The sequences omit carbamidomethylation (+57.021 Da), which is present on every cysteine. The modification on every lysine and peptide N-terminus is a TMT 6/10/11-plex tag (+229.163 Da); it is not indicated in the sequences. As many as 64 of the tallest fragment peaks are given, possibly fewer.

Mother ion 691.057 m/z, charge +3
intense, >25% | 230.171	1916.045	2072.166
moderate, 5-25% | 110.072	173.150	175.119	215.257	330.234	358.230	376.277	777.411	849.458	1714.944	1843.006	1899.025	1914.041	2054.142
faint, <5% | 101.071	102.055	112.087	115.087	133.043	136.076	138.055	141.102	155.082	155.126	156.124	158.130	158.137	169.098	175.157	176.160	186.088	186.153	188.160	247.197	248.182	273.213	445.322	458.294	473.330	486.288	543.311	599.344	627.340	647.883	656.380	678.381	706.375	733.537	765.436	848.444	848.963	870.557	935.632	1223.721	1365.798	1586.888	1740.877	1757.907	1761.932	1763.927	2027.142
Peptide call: QQGYAACQTTKK
Certainty: 0.99
Other possibilities: none
PTMs: only the fixed ones | Molecular formula: C81[13C]12H154N21[15N]3O26S | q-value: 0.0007 | Protein match: Slit homolog 2 protein (SLIT2, O94813) | Position in protein: 1465-1476 | Taxon: Homo sapiens | Precursor neutral mass: 2070.149 Da
Assignments: imm. Q 101.071; imm. C(cam) 133.043; imm. Y 136.076; tag ion 230.171; a1 330.234; b1 358.230; y1 376.277; a2 458.294; b2 486.288; b3 543.311; y7^2+ 647.883; a4 678.381; b4 706.375; y2 733.537; b5 777.411; b6 848.444; y11-NH3^2+ 848.963; y11-NH3^2+ 13C 849.458; y4 935.632; y6 1223.721; y8 1365.798

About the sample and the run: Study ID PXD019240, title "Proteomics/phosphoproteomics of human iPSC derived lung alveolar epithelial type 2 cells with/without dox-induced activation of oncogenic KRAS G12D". The biological material was derived from Homo sapiens. The protease here was trypsin. Analysis was carried out on Q Exactive HF-X. Fragment peaks have been charge-reduced to 1+ wherever their charge could be determined.